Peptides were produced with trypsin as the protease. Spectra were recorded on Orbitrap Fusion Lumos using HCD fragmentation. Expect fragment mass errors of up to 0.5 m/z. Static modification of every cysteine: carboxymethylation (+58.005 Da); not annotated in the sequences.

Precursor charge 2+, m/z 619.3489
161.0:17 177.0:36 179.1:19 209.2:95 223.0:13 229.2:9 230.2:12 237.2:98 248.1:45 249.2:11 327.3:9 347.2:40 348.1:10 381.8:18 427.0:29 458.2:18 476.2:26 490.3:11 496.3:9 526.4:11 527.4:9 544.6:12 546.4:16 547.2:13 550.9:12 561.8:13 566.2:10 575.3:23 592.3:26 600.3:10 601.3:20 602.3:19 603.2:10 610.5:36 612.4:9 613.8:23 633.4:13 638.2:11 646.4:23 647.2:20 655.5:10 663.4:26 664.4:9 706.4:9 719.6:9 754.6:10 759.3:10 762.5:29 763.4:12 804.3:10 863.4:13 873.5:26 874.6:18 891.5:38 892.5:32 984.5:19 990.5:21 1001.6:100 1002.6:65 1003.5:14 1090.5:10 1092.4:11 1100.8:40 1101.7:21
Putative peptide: HVQNIAVEVTK
Reliability: 99%
PTMs: none
Molecular formula: C54H92N16O17
Mass error: +0.5 ppm
Matched intensity: 61%
Bond coverage: 9 of 10
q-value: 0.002
Source protein: Kinesin-like protein KIF1A (Kif1a, P33173)
Residues: 1050-1060
Protein's organism: Mus musculus
Termini: one end was not made by the enzyme
Stretches of unproven order: T10-K11
Matched peaks: 248.1 = y2 +TK; 347.2 = y3 +V; 476.2 = y4 +E; 575.3 = y5 +V; 646.4 = y6 +A; 759.3 = y7 +I; 873.5 = y8 +N; 1001.6 = y9 +Q; 1100.8 = y10 +V; 550.9 = y10 2+; 237.2 = b2 +HV; 592.3 = b5 +QNI; 663.4 = b6 +A; 762.5 = b7 +V; 891.5 = b8 +E; 990.5 = b9 +V; 458.2 = y4-H2O; 984.5 = y9-NH3; 209.2 = a2; 610.5 = p-H2O 2+; 664.4 = b6 isotope; 763.4 = b7 isotope; 874.6 = y8 isotope; 1002.6 = y9 isotope; 1101.7 = y10 isotope